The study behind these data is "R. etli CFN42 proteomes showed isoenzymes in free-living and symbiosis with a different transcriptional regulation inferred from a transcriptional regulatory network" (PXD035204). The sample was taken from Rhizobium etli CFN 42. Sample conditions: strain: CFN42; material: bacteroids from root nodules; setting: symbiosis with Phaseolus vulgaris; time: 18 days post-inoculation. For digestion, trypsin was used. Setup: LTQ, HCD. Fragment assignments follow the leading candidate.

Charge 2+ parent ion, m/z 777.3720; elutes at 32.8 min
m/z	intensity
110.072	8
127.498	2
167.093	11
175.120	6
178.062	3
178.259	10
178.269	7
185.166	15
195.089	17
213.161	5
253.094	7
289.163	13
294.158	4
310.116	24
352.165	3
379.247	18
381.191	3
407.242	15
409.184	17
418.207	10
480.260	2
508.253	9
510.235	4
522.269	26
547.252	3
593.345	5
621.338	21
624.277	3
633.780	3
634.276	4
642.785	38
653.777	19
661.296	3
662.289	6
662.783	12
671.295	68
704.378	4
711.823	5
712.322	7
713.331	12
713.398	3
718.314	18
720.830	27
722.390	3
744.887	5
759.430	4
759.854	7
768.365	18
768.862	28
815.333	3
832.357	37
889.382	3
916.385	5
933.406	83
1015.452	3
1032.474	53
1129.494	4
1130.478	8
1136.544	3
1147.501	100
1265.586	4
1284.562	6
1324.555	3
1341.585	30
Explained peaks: y1 +R at 175.120, y3 +GG at 289.163, y4 +E at 418.207, y5 +E at 547.252, y6 +N at 661.296, y7 +G at 718.314, y8 +N at 832.357, y9 +T at 933.406, y10 +V at 1032.474, y11 +D at 1147.501, y12 +H at 1284.562, y12²⁺ at 642.785, y13 +G at 1341.585, y13²⁺ at 671.295, y14²⁺ +V at 720.830, b2 +IV at 213.161, b4 +GH at 407.242, b5 +D at 522.269, b6 +V at 621.338, b7 +T at 722.390, b11 at 1136.544, b12 +E at 1265.586, y8-NH3 at 815.333, y9-NH3 at 916.385, y10-NH3 at 1015.452, y11-H2O at 1129.494, y11-NH3 at 1130.478, y12-H2O²⁺ at 633.780, y12-NH3²⁺ at 634.276, y13-NH3 at 1324.555, y13-H2O²⁺ at 662.289, y13-NH3²⁺ at 662.783, y14-H2O²⁺ at 711.823, y14-NH3²⁺ at 712.322, b7-H2O at 704.378, a2 at 185.166, a4 at 379.247, a6 at 593.345, parent-H2O²⁺ at 768.365, parent-NH3²⁺ at 768.862, internal-GH-CO at 167.093, internal-GH at 195.089, internal-HD at 253.094, internal-VGH at 294.158, internal-GHD at 310.116, internal-HDV at 352.165, internal-VGHD at 409.184, H immonium at 110.072
Potential peptides:
  IVGHDVTNGNEEGGR, 0.99
Mods: none; Precursor error: +4.1 ppm; Cleavages seen: 13 of 14; Protein match: Fructose ABC transporter, substrate-binding protein (frcB, Q2KD00); Protein's organism: Rhizobium etli